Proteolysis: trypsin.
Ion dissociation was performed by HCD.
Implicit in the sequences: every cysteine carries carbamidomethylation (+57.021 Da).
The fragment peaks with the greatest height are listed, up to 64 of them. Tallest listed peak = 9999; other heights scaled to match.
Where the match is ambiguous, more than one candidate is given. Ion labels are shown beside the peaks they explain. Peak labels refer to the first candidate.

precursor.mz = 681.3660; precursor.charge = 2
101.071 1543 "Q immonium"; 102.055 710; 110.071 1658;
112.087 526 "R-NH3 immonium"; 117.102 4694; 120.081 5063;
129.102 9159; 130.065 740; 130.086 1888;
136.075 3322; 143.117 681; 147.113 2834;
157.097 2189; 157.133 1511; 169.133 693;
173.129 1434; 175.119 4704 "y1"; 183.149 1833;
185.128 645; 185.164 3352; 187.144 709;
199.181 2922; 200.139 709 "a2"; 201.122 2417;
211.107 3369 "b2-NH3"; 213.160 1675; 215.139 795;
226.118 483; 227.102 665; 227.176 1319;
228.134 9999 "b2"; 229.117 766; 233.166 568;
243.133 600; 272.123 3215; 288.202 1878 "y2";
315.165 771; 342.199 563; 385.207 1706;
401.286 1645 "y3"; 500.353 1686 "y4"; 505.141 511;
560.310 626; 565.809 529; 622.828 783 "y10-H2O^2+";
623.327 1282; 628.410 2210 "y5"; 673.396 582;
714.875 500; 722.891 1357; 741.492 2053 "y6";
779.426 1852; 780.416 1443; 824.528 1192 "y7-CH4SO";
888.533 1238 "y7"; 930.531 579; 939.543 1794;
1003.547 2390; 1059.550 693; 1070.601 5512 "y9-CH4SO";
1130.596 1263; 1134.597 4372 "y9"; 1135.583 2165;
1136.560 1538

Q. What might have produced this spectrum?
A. VQMDM(ox)LQVLLR
Reliability: firm, 99%